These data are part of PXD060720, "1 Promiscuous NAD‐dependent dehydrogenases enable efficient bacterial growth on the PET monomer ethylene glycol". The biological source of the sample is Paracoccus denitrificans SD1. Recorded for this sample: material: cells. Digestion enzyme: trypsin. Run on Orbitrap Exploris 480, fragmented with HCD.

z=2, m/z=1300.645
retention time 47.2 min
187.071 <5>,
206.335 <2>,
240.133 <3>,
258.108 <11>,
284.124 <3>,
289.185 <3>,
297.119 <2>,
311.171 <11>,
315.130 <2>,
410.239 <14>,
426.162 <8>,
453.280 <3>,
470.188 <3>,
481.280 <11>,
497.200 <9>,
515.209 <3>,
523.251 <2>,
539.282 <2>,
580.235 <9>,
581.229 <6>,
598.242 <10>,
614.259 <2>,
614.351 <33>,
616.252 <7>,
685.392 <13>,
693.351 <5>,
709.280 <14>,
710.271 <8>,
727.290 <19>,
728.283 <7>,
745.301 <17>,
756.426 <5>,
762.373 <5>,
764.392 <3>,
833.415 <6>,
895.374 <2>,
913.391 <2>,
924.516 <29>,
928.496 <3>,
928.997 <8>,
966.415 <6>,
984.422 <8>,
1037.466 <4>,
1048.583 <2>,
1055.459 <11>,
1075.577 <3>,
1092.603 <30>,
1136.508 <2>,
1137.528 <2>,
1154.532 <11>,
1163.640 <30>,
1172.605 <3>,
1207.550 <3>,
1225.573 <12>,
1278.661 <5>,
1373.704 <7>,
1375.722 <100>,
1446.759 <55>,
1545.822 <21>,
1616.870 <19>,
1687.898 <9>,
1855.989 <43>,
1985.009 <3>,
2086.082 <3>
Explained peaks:
289.185  y3 +AAK
614.351  y6 +PVE
685.392  y7 +A
756.426  y8 +A
924.516  y10 +PA
1092.603  y12 +PA
1163.640  y13 +A
1278.661  y14 +D
1375.722  y15 +P
1446.759  y16 +A
1545.822  y17 +V
1616.870  y18 +A
1687.898  y19 +A
1855.989  y21 +PA
928.496  y21^2+
1985.009  y22 +E
2086.082  y23 +T
258.108  b2 +EQ
315.130  b3 +G
515.209  b5 +EA
616.252  b6 +T
745.301  b7 +E
913.391  b9 +PA
984.422  b10 +A
1055.459  b11 +A
1154.532  b12 +V
1225.573  b13 +A
1075.577  y12-NH3
297.119  b3-H2O
426.162  b4-H2O
497.200  b5-H2O
598.242  b6-H2O
727.290  b7-H2O
728.283  b7-NH3
895.374  b9-H2O
966.415  b10-H2O
1037.466  b11-H2O
1136.508  b12-H2O
1207.550  b13-H2O
187.071  int. GE
240.133  int. PAA
284.124  int. APD
311.171  int. PAAA
410.239  int. PAAAV
481.280  int. PAAAVA
Putative peptide: EQGEATEPAAAVAPDAPAPAAAPVEAAK, 0.99
Calculated monoisotopic mass: 2599.2766 Da
Explained intensity: 87%
Bonds covered: 18 of 27
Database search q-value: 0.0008
Protein match: Colicin import membrane protein (Pden_0808, A1B076)
Residues: 74-101
Precursor neutral mass: 2599.275 Da